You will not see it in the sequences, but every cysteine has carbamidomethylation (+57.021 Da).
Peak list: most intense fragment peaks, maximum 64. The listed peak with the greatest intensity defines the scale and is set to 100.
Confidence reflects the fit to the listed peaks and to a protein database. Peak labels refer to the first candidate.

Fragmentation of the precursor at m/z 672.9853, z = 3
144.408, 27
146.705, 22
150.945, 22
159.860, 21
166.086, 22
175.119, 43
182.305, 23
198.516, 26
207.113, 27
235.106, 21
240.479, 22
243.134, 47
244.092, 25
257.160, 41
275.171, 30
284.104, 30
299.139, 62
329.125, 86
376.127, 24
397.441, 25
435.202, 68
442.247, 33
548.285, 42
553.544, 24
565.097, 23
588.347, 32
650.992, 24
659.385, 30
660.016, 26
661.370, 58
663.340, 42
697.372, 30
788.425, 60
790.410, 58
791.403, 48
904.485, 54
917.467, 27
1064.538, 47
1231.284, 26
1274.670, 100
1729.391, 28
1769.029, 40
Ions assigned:
275.171  y2
435.202  y3
548.285  y4
661.370  y5
790.410  y6
257.160  y2-H2O
299.139  a2
Best match: YYGGAEMVDQIELLCQK (90%)
Formula: C88H137N21O29S2
Monoisotopic mass: 2015.9332 Da
Share of listed intensity explained: 23%
Bond coverage: 5 of 16
From protein: Serine hydroxymethyltransferase (SHMT2, A0A671XUY7)
Species: Sparus aurata
Observed mass: 2015.934 Da

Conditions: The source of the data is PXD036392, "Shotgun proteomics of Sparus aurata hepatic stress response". The origin of the sample is Sparus aurata. Liver proteins extracted in urea/thiourea/CHAPS, cleaned up, SP3 digestion with Trypsin/LysC; 500 ng peptides on nanoLC (50 cm C18 EASY-Spray) coupled to Q Exactive, positive-mode DDA top-10 HCD, label-free. Sample details: material: liver; trial: net handling; time: 45 days. enzyme=trypsin. The instrument was Q Exactive.